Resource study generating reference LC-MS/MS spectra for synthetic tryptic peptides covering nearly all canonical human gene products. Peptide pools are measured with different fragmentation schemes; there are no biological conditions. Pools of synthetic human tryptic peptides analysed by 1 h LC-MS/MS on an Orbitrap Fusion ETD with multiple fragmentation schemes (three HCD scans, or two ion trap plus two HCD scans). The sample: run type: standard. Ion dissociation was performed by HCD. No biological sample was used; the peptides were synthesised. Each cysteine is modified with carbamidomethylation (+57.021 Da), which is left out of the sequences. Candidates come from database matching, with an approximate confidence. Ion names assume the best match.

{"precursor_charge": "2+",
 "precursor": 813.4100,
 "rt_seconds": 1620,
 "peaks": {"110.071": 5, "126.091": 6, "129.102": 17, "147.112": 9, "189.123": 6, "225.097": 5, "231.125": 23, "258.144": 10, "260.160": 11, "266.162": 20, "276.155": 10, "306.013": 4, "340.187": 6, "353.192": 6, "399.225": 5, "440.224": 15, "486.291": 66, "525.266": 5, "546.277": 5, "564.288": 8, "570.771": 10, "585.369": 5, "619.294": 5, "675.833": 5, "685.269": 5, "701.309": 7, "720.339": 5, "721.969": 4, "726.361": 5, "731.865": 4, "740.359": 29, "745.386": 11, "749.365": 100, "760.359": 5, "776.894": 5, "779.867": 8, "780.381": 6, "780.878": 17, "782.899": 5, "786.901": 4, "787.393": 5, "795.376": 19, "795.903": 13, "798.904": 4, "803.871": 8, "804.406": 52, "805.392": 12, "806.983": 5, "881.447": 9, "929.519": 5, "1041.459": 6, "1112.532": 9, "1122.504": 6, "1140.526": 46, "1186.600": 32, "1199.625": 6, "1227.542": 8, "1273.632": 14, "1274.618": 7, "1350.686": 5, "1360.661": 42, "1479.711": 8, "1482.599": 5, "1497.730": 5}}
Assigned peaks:
147.112	y1
276.155	y2
486.291	y4
585.369	y5
745.386	y6
929.519	y8
1186.600	y10
1273.632	y11
1360.661	y12
1497.730	y13
749.365	y13(2+)
266.162	b2
353.192	b3
440.224	b4
881.447	b8
1041.459	b9
1140.526	b10
570.771	b10(2+)
619.294	b11(2+)
1350.686	b12
675.833	b12(2+)
1479.711	b13
740.359	b13(2+)
129.102	y1-H2O
258.144	y2-H2O
1122.504	b10-H2O
1112.532	a10
804.406	p-H2O(2+)
225.097	int HS
340.187	int PLE
701.309	int PCAICV
110.071	Imm-H
Candidate sequences:
#1 KHSSPCAICVPLEK	99%
PTMs: only the fixed ones | Theoretical neutral mass: 1624.8065 Da | Intensity explained: 71% | Bonds covered: 11 of 13 | Neutral mass: 1624.805 Da | Stretches of unproven order: P5-C6, A7-I8